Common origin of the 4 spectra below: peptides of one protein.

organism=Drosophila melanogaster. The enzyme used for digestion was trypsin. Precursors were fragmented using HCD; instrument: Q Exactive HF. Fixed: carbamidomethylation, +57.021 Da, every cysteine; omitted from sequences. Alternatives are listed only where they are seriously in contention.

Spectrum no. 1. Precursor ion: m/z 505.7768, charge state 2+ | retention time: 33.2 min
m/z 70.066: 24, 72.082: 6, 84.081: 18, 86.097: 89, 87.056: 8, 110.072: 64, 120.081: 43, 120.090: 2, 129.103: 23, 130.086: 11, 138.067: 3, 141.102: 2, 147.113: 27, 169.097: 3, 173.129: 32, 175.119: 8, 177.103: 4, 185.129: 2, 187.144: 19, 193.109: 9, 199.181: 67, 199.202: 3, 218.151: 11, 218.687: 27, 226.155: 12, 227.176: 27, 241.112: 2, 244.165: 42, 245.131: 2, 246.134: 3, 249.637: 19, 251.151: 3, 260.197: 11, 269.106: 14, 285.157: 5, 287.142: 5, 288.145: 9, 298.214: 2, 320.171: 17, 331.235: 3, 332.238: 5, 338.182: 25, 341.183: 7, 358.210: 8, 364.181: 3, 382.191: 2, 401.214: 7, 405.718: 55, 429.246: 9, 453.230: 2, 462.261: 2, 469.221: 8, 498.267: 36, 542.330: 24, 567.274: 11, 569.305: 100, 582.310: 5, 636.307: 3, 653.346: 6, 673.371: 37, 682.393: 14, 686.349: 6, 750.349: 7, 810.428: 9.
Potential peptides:
1. SLHMLANPK 99%
Ions assigned: imm(L/I) 86.10; imm(H) 110.07; y7^2 405.72; y2 244.17; y6 673.37; a2 173.13; y1 147.11; b3 338.18; imm(P) 70.07; y5 542.33; y1-H2O 129.10; imm(K-NH3) 84.08; b3-H2O 320.17; int HM 269.11; y2-H2O 226.16; y1-NH3 130.09; y7 810.43; y4 429.25; b4 469.22; y3 358.21; imm(N) 87.06; y3-NH3 341.18; b6 653.35; b5 582.31; int LH 251.15; int LHM 382.19; int HMLA 453.23; int ML 245.13; int LA 185.13; int HM-CO 241.11; y8^2 462.26

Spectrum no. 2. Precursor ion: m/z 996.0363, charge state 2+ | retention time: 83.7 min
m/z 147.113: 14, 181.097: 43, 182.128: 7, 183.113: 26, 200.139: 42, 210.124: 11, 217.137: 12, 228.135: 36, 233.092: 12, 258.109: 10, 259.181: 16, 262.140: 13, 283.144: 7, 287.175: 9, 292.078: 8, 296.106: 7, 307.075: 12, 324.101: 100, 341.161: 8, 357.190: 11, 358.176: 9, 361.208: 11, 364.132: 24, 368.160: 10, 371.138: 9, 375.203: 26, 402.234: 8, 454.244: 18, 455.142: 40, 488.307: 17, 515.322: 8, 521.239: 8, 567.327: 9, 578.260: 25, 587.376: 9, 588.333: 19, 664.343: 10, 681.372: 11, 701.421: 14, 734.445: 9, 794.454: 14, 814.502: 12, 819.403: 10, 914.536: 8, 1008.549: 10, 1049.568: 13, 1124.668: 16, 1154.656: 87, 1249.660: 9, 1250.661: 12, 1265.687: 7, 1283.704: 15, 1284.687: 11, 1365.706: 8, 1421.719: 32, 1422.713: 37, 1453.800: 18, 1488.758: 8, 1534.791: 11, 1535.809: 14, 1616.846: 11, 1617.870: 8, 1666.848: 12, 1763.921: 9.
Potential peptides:
1. QVFYGLEPGWLINIVDK 99%
Ions assigned: y10 1154.66; a2 200.14; b2 228.14; b3 375.20; b5-NH3 578.26; y5 588.33; y13 1453.80; int PGWL 454.24; y11 1283.70; y1 147.11; y6 701.42; y2 262.14; y7 814.50; y14 1616.85; y3 361.21; int PGWLIN 681.37; b2-H2O 210.12; b3-H2O 357.19; int FYG 368.16; b7-H2O 819.40; int PGWLI 567.33; b3-NH3 358.18; y15 1763.92; int PGW 341.16; b4-NH3 521.24; y11-H2O 1265.69
Another precursor seems to contribute: YCMIGDSLDEAFVDLIK, 2+, precursor 994.97. Ions: b2 324.10; b3 455.14; y4 488.31; y5 587.38; y6 734.45; y11 1249.66; y13 1421.72; y14 1534.79

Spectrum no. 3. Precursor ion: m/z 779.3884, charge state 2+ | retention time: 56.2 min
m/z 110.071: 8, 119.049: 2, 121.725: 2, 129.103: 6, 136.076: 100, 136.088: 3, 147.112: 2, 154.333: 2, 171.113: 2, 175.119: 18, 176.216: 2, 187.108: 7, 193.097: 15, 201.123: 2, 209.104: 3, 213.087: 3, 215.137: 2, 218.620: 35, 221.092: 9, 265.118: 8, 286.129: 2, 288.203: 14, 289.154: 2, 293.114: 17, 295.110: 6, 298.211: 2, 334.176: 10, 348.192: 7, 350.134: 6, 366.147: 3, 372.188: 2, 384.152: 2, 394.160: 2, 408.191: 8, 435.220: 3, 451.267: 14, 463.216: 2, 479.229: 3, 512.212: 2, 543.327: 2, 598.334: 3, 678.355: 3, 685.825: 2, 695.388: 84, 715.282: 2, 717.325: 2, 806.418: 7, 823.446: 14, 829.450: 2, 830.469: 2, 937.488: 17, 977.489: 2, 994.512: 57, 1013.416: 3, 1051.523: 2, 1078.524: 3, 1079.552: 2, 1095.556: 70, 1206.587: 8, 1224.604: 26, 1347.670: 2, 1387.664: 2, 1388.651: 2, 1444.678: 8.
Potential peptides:
1. LGYETGNQPFYLR 99%
Ions assigned: imm(Y) 136.08; y5 695.39; y9 1095.56; y8 994.51; y10 1224.60; y1 175.12; y7 937.49; int YE 293.11; int GY-CO 193.10; y2 288.20; y6 823.45; y3 451.27; b3 334.18; int GY 221.09; y12 1444.68; int YE-CO 265.12; int PFY 408.19; y10-H2O 1206.59; y6-NH3 806.42; int GYE 350.13; a4 435.22; y9-NH3 1078.52; y4 598.33; y5-NH3 678.36; int YET 394.16; y8-NH3 977.49; b2 171.11; b4 463.22; y11 1387.66; b7-H2O 717.33; y11-NH3^2 685.83

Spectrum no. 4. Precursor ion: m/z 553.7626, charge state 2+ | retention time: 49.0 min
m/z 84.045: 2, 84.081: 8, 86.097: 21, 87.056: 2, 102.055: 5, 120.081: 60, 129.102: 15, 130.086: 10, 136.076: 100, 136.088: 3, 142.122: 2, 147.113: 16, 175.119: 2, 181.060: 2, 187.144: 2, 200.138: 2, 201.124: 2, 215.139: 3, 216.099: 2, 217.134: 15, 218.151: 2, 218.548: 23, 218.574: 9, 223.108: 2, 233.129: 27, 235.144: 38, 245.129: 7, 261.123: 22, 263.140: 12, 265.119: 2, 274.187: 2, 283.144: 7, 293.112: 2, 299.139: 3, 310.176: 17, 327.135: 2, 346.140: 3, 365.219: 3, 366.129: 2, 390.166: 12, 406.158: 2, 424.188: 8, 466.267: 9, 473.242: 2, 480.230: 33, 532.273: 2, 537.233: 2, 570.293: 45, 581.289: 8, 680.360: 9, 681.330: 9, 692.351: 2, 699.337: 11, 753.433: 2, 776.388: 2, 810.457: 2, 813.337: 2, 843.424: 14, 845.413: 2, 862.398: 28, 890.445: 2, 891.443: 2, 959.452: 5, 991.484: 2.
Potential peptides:
1. FPYEPYYK 99%
Ions assigned: imm(Y) 136.08; imm(F) 120.08; y4 570.29; y7^2 480.23; y6 862.40; int PY-CO 233.13; int PY 261.12; y2 310.18; y1 147.11; y1-H2O 129.10; a2 217.13; int PYE 390.17; y5 699.34; y1-NH3 130.09; y5-H2O 681.33; imm(K-NH3) 84.08; int PYY 424.19; b2 245.13; imm(E) 102.06; y7 959.45; int YY-CO 299.14; int YE 293.11; y3 473.24; int YE-CO 265.12; int YY 327.14; imm(E-H2O) 84.05; b4 537.23
Another precursor seems to contribute: VYYVDTFAK, 2+, precursor 553.29. Ions: y2 218.15; b2 263.14; y3 365.22; y4 466.27; y5 581.29; y6 680.36; y7 843.42

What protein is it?
Large ribosomal subunit protein uL15m (mRpL15, Q8T9L3).

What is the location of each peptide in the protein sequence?
LGYETGNQPFYLR (64-76), FPYEPYYK (77-84), SLHMLANPK (182-190), QVFYGLEPGWLINIVDK (263-279).

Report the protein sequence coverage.
Coverage by residue: 47 of 286 (16%).